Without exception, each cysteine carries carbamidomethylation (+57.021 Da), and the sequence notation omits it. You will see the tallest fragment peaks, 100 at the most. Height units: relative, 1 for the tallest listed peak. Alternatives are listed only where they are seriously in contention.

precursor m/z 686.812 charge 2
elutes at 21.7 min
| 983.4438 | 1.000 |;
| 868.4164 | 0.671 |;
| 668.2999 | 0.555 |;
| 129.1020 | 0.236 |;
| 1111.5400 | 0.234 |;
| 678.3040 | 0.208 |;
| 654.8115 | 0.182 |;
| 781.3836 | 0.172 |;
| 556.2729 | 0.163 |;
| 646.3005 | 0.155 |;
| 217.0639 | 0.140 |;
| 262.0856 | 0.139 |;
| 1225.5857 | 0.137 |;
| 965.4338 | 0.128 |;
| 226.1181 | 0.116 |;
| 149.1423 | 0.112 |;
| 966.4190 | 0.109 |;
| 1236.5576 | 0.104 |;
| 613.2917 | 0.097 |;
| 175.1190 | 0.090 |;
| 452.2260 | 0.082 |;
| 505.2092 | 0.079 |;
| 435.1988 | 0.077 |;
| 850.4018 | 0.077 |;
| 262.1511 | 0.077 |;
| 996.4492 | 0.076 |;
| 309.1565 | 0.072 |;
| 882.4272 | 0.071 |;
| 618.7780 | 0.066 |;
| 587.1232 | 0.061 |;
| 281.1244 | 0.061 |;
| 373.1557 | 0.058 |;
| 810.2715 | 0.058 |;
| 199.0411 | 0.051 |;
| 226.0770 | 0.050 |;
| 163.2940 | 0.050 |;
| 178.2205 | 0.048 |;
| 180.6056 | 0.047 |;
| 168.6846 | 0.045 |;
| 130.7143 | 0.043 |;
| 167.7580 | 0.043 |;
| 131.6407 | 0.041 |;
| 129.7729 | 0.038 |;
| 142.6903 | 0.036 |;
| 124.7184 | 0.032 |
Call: M[Oxidation]NKDSISEW[Trp->Kynurenin]SR, 0.90
Molecular formula: C55H89N17O22S
Theoretical neutral mass: 1371.6089 Da
Matched intensity: 70%
Backbone bonds with an ion: 9 of 10
From protein: DUF2911 domain-containing protein (Fjoh_2778, A5FG64)
Position in protein: 270-280
Organism: Flavobacterium johnsoniae
Interpreted peaks: {"y8": 983.4438, "y7": 868.4164, "y5": 668.2999, "y9": 1111.5400, "precursor-NH3++": 678.3040, "precursor-CH4SO++": 654.8115, "y6": 781.3836, "y9++": 556.2729, "b2": 262.0856, "y10": 1225.5857, "y8-H2O": 965.4338, "y8-NH3": 966.4190, "y10++": 613.2917, "y1": 175.1190, "y3": 452.2260, "b4": 505.2092, "y3-NH3": 435.1988, "y7-H2O": 850.4018, "y2": 262.1511, "b3-NH3": 373.1557}

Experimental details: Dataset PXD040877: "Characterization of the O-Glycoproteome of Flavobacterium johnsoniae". The sample was taken from Flavobacterium johnsoniae UW101. Cleaved with trypsin. The experiment used Orbitrap Fusion Lumos as its mass spectrometer.